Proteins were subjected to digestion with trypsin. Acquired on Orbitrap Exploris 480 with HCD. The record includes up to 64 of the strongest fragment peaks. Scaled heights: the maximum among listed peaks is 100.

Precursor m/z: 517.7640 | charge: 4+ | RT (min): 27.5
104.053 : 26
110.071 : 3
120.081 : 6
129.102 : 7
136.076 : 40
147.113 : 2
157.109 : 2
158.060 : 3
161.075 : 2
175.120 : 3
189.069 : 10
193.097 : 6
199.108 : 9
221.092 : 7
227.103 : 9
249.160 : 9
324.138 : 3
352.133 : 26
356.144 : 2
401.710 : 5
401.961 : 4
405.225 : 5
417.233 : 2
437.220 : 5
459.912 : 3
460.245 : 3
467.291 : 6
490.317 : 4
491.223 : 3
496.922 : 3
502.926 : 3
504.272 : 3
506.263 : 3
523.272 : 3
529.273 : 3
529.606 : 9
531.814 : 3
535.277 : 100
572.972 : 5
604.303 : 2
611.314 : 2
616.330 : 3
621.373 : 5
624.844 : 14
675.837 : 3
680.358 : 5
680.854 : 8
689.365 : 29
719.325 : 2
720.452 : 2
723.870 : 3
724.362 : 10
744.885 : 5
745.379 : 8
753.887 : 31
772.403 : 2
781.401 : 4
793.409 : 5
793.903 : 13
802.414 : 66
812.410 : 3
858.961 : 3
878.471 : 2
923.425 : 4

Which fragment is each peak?
* 175.120 = y1
* 467.291 = y7++
* 531.814 = y8++
* 624.844 = y10++
* 689.365 = y11++
* 459.912 = y11+++
* 753.887 = y12++
* 502.926 = y12+++
* 802.414 = y13++
* 535.277 = y13+++
* 858.961 = y14++
* 572.972 = y14+++
* 189.069 = b2
* 352.133 = b3
* 157.109 = y1-H2O
* 616.330 = y10-NH3++
* 680.358 = y11-H2O++
* 680.854 = y11-NH3++
* 744.885 = y12-H2O++
* 745.379 = y12-NH3++
* 793.409 = y13-H2O++
* 793.903 = y13-NH3++
* 161.075 = a2
* 324.138 = a3
* 193.097 = internal GY-CO
* 199.108 = internal PE-CO
* 221.092 = internal GY
* 227.103 = internal PE
* 356.144 = internal PEE
* 104.053 = imm(M)
* 136.076 = imm(Y)
* 460.245 = y11+++ isotope

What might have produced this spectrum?
1. MGYIPEEGEELRIGRYR (confidence 99%)